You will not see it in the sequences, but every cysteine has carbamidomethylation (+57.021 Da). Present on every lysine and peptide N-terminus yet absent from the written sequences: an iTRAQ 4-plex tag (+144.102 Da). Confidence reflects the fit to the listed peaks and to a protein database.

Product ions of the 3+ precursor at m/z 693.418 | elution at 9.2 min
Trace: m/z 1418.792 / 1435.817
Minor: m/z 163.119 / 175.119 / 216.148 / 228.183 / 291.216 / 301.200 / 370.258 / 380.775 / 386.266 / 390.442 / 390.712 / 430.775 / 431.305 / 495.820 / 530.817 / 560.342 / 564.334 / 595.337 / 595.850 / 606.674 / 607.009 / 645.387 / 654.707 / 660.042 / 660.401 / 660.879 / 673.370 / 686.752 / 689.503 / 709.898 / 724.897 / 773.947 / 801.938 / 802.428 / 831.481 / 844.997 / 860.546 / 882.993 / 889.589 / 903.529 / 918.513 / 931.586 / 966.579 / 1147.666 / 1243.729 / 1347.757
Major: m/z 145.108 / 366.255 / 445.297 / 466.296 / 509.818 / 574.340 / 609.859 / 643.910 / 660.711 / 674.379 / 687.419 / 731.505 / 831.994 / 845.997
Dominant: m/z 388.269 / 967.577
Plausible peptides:
  KKAEEEAEAKPK	99%
Modifications: only the fixed ones | Chemical formula: C78[13C]15H160N21[15N]5O26 | Monoisotopic mass: 2077.2352 Da | Measured neutral mass: 2077.232 Da | Order not fixed by the main ion series: none
Peaks accounted for:
145.108 → cleaved tag
291.216 → y1
366.255 → y4++
370.258 → y2-H2O
380.775 → b3++
388.269 → y2
430.775 → y5++
445.297 → b4++
466.296 → y6++
509.818 → b5++
530.817 → y7++
574.340 → b6++
595.337 → y8++
609.859 → b7++
674.379 → b8++
687.419 → precursor-H2O+++
689.503 → b2
709.898 → b9++
731.505 → y4
831.481 → y11++
831.994 → y11++ 13C
845.997 → b10++
860.546 → y5
889.589 → b4
931.586 → y6
1147.666 → b6
1347.757 → b8
1418.792 → b9

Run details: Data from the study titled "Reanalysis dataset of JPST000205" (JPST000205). Material from Homo sapiens was analysed. The protease used was trypsin. Which instrument? LTQ Orbitrap Velos.